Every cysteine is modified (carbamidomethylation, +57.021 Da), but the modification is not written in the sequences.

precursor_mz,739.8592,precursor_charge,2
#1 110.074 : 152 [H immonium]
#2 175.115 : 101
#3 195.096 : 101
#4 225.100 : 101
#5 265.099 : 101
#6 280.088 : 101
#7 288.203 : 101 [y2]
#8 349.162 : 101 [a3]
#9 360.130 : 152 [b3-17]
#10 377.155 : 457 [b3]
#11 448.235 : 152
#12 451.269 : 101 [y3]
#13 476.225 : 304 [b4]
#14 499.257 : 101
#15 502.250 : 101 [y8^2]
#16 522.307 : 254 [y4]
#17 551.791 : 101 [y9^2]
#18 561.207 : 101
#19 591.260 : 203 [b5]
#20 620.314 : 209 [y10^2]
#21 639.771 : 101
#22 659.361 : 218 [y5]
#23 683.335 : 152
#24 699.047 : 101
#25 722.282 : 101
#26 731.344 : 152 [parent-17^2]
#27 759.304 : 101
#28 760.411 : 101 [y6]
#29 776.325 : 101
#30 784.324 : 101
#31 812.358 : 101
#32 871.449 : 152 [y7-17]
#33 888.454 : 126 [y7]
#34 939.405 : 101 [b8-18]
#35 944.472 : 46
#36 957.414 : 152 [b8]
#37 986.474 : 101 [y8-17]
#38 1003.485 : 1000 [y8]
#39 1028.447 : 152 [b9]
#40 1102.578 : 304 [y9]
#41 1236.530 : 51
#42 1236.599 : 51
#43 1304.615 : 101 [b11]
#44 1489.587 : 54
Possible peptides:
1) (-17.03)-QQHVDQTHAYIR | 0.99
Formula: C64H95N21O20; Calculated monoisotopic mass: 1477.7062 Da; Error: -1.6 ppm; Explained intensity: 72%; Cleavages seen: 10 of 11; Observed mass: 1477.704 Da; Order taken from the database: Q1-Q2

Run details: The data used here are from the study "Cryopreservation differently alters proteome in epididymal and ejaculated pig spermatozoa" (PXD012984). Derived from Sus scrofa domesticus. Experimental condition: material: spermatozoa. Digest: trypsin. Run on TripleTOF 5600.